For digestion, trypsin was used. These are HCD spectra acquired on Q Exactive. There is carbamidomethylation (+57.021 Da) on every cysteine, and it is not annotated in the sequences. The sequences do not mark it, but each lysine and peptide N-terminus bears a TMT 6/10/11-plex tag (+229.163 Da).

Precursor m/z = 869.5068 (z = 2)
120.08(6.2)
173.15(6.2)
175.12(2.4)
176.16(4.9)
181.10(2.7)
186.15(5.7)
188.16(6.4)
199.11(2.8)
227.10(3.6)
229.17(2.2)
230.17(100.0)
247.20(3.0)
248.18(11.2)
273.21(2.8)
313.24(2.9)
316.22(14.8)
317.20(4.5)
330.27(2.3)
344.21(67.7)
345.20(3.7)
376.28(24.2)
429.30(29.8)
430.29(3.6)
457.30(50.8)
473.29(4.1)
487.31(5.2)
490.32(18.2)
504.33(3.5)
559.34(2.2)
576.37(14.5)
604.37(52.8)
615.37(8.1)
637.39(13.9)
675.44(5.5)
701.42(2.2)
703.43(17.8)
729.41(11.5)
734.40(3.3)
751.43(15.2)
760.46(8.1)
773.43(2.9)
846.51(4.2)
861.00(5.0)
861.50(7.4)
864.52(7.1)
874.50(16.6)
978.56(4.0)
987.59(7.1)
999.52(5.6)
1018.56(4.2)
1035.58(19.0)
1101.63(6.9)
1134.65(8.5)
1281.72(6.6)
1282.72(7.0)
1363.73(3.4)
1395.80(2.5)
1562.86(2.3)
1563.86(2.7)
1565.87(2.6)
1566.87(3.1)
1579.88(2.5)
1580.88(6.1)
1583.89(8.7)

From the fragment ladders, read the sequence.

Precursor (2+) at m/z 869.5068: neutral mass 1736.999 Da.

The y ladder begins at 19.018 (water plus a proton) and is read from the C-terminus:
y1 376.28: +357.26 = K(+229.16)
y2 490.32: +114.04 = N
y3 637.39: +147.07 = F
y4 751.43: +114.04 = N
y5 864.52: +113.09 = L/I
y6 978.56: +114.04 = N
y7 1035.58: +57.02 = G
y8 1134.65: +99.07 = V
y9 1281.72: +147.07 = F
Gap from the last y ion to MH+: 456.29 = a gap (could be A + R, or L/I + N, or Q + V, after taking off the terminal +229.16, in either order)

b ions, from the N-terminus, starting at a proton (1.007):
b1 344.21: +343.20 = N with the terminal +229.16
b2 457.30: +113.09 = L/I
b3 604.37: +147.07 = F
b4 703.43: +99.06 = V
b5 760.46: +57.03 = G
b6 874.50: +114.04 = N
b7 987.59: +113.09 = L/I
b8 1101.63: +114.04 = N
(MH+ - H2O) less the final b ion: 618.37 = a gap that this step does not resolve

Matched to NLFVGNLNFNK, 1736.998 Da calc. The masses do not tell L from I, so that choice is not read from the ladders.

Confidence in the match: 0.99
Ion assignments:
m/z 230.17: whole tag
m/z 344.21: b1
m/z 604.37: b3
m/z 457.30: b2
m/z 429.30: a2
m/z 376.28: y1
m/z 1035.58: y7
m/z 490.32: y2
m/z 703.43: b4
m/z 874.50: b6
m/z 751.43: y4
m/z 316.22: a1
m/z 576.37: a3
m/z 637.39: y3
m/z 1134.65: y8
m/z 760.46: b5
m/z 861.50: precursor-NH3 2+ M+1
m/z 987.59: b7
m/z 864.52: y5
m/z 1282.72: y9 M+1
m/z 1101.63: b8
m/z 1281.72: y9
m/z 120.08: imm. F
m/z 675.44: a4
m/z 861.00: precursor-NH3 2+
m/z 1018.56: y7-NH3
m/z 846.51: a6
m/z 473.29: y2-NH3
m/z 978.56: y6
m/z 734.40: y4-NH3